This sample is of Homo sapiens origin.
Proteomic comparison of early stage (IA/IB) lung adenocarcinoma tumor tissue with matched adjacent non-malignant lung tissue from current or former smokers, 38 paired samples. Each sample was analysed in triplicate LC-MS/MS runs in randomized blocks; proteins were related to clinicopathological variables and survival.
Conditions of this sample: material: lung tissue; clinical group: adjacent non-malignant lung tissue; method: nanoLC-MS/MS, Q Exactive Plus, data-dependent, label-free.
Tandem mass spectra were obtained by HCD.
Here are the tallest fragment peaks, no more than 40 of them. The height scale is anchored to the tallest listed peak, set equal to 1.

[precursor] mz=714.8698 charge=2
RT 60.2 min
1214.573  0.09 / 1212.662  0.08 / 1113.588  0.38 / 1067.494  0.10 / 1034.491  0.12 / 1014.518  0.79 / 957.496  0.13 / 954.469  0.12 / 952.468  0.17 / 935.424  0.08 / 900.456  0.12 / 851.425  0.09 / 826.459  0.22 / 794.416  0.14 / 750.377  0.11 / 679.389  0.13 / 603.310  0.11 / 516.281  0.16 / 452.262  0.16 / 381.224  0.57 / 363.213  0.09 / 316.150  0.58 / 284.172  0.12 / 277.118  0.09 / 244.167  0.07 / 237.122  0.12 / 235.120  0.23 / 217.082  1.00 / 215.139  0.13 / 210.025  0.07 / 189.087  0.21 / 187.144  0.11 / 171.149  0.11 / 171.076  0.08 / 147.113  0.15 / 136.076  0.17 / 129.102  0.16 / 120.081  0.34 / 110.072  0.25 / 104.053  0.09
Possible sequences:
#1 SEVVGMFNIAPHK 99%
Modifications: none
Explained intensity: 71%
Backbone bonds with an ion: 10 of 12
Source protein: Collagen alpha-6(VI) chain (COL6A6, A6NMZ7)
Order taken from the database: S1-E2, N8-I9
Labelled peaks: 147.113: y1, 284.172: y2, 381.224: y3, 452.262: y4, 679.389: y6, 826.459: y7, 957.496: y8, 1014.518: y9, 1113.588: y10, 1212.662: y11, 217.082: b2, 316.150: b3, 129.102: y1-H2O, 363.213: y3-H2O, 189.087: a2, 235.120: internal PH, 104.053: immonium M, 110.072: immonium H, 120.081: immonium F